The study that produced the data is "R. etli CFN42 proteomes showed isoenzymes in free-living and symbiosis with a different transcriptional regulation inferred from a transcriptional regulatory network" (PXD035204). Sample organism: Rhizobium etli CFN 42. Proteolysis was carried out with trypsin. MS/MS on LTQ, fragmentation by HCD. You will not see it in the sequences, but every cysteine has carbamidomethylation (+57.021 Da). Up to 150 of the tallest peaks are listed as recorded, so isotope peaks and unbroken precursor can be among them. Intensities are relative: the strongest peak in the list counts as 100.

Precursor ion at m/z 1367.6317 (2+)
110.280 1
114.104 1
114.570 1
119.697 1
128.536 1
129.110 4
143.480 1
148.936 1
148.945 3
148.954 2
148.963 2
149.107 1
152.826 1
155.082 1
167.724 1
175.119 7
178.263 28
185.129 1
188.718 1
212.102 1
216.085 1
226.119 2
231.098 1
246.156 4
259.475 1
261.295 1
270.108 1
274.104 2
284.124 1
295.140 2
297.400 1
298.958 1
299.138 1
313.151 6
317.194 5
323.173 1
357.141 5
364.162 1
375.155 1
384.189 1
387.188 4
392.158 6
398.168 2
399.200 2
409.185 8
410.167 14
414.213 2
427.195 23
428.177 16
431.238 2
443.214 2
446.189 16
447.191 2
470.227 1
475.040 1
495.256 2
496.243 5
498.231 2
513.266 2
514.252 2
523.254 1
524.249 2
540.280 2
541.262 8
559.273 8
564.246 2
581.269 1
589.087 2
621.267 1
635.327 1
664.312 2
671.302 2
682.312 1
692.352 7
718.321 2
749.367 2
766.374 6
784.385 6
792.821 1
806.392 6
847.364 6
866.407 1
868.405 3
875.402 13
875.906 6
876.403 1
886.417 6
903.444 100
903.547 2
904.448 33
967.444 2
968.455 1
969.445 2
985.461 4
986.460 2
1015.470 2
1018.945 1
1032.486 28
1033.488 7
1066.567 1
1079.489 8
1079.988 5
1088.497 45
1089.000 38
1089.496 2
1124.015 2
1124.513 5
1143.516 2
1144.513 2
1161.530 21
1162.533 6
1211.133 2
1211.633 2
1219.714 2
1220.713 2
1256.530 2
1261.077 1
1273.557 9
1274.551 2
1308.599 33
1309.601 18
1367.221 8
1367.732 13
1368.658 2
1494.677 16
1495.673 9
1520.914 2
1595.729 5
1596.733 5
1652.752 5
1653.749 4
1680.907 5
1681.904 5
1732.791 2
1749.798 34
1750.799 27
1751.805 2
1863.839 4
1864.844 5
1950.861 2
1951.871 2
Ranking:
- ISGETAPGASNPGTWFEEPGGGGFNAAR (confidence 0.99)
Mods: none | Theoretical neutral mass: 2733.2419 Da | Matched intensity: 72% | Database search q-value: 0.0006 | Source protein: Probable carbohydrate kinase protein (RHE_CH02324, Q2K7T2) | Species: Rhizobium etli | Precursor neutral mass: 2733.249 Da
Matched peaks:
155.082	int(PG)
175.119	y1
212.102	int(NP)
226.119	int(APG)
231.098	int(ET)
246.156	y2
274.104	int(SGE)
284.124	int(EPG)
313.151	int(PGAS)
317.194	y3
375.155	int(SGET)
387.188	b4
414.213	y4-NH3
427.195	int(PGASN)
431.238	y4
470.227	b5-H2O
524.249	int(PGASNP)
541.262	b6-H2O
559.273	b6
564.246	int(TWFE)
635.327	y6
692.352	y7
718.321	int(PGTWFE)
749.367	y8
766.374	b9-H2O
784.385	b9
806.392	y9
875.402	y17++
875.906	y17++ isotope
876.403	y17++ 2nd isotope
886.417	y10-NH3
903.444	y10
904.448	y10 isotope
967.444	b11-H2O
968.455	b11-H2O isotope
985.461	b11
986.460	b11 isotope
1015.470	y11-NH3
1032.486	y11
1033.488	y11 isotope
1079.489	y22-H2O++
1079.988	y22-H2O++ isotope
1088.497	y22++
1089.000	y22++ isotope
1089.496	y22++ 2nd isotope
1124.015	y23++
1143.516	y12-H2O
1144.513	y12-NH3
1161.530	y12
1162.533	y12 isotope
1308.599	y13
1309.601	y13 isotope
1494.677	y14
1495.673	y14 isotope
1595.729	y15
1596.733	y15 isotope
1652.752	y16
1653.749	y16 isotope
1749.798	y17
1750.799	y17 isotope
1751.805	y17 2nd isotope
1863.839	y18
1864.844	y18 isotope
1950.861	y19
1951.871	y19 isotope